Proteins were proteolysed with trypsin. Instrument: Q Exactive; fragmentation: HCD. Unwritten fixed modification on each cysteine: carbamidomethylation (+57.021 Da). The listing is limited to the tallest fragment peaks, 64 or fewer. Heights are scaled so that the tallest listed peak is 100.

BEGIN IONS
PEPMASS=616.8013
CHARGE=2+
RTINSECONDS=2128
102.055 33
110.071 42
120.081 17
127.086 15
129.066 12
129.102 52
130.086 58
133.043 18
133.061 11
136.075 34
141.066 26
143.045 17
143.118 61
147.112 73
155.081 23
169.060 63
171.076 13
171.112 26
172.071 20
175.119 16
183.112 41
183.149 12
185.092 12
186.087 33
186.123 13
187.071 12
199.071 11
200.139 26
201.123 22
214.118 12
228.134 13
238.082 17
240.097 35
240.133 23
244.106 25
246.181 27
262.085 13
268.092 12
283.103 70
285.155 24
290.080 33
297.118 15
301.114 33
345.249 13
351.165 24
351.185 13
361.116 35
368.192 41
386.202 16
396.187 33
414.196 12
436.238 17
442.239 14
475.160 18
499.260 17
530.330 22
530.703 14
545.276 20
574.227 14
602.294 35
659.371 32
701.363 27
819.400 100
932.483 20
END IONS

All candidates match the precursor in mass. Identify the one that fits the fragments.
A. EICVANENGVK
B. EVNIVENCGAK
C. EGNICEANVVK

The peptide is EGNICEANVVK (C). Per candidate, the matched b and y ions number 2 for A, 1 for B and 11 for C.

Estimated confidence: 99%
Fragment ions:
* 819.400 = y7
* 147.112 = y1
* 283.103 = b3-H2O
* 169.060 = b2-H2O
* 130.086 = y1-NH3
* 129.102 = y1-H2O
* 361.116 = int CEA
* 301.114 = b3
* 396.187 = b4-H2O
* 102.055 = a1
* 659.371 = y6
* 246.181 = y2
* 285.155 = int GNI
* 530.330 = y5
* 932.483 = y8
* 133.043 = imm C(cam)
* 475.160 = int CEAN
* 386.202 = a4
* 574.227 = b5
* 345.249 = y3
* 187.071 = b2
* 414.196 = b4